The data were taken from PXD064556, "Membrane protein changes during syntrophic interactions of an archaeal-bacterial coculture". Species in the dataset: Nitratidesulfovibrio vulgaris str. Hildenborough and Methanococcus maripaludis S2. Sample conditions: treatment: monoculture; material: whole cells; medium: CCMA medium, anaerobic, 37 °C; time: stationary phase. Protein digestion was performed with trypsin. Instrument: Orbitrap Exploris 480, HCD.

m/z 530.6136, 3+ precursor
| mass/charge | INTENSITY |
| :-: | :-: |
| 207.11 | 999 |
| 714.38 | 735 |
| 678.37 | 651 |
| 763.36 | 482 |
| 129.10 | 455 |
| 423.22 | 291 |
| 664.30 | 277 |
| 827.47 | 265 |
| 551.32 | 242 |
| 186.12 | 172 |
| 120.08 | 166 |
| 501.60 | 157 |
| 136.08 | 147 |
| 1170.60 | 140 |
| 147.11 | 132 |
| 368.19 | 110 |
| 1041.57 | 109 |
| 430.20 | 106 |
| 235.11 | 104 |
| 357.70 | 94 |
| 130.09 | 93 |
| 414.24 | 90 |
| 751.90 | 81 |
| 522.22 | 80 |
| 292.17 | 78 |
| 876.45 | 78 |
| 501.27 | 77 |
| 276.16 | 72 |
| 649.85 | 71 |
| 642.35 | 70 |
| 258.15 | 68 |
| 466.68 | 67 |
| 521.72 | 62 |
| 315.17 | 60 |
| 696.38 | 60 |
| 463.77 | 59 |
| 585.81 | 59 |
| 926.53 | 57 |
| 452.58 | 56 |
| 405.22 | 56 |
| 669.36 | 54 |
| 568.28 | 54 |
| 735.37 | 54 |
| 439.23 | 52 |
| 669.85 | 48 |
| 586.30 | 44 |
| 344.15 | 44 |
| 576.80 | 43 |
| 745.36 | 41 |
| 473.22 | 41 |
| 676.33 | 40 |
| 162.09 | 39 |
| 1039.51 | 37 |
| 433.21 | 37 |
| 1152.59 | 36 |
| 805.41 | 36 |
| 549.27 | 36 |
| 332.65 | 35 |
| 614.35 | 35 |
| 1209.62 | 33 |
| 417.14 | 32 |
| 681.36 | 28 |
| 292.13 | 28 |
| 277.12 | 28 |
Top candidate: SFGKEDVIYKFEK
Estimated confidence: high
Modified residues: none
Mass error: +3.3 ppm
Cleavages seen: 12 of 12
From protein: LL-diaminopimelate aminotransferase (dapL, Q6LX26)
Protein positions: 17-29
Taxon: Methanococcus maripaludis
Order not fixed by the main ion series: none
Identified fragments: 207.11: a(2), 714.38: y(5), 678.37: y(11)^2+, 763.36: b(7), 129.10: y(1)-H2O, 423.22: y(3), 664.30: b(6), 827.47: y(6), 551.32: y(4), 186.12: int(GK), 120.08: imm F, 501.60: y(12)^3+, 136.08: imm Y, 1170.60: y(9), 147.11: y(1), 1041.57: y(8), 430.20: int(GKED), 235.11: b(2), 357.70: y(5)^2+, 130.09: y(1)-NH3, 414.24: y(6)^2+, 751.90: y(12)^2+, 292.17: int(YK), 876.45: b(8), 276.16: y(2), 649.85: y(10)^2+, 258.15: y(2)-H2O, 315.17: int(GKE), 696.38: y(5)-H2O, 463.77: y(7)^2+, 585.81: y(9)^2+, 926.53: y(7), 452.58: y(11)^3+, 405.22: y(3)-H2O, 669.36: y(11)-H2O^2+, 568.28: int(YKFE), 735.37: a(7), 439.23: int(YKF), 669.85: y(11)-NH3^2+, 344.15: int(EDV), 576.80: y(9)-H2O^2+, 745.36: b(7)-H2O, 1039.51: b(9), 1152.59: y(9)-H2O, 549.27: b(5), 332.65: b(6)^2+, 292.13: b(3), 277.12: int(FE)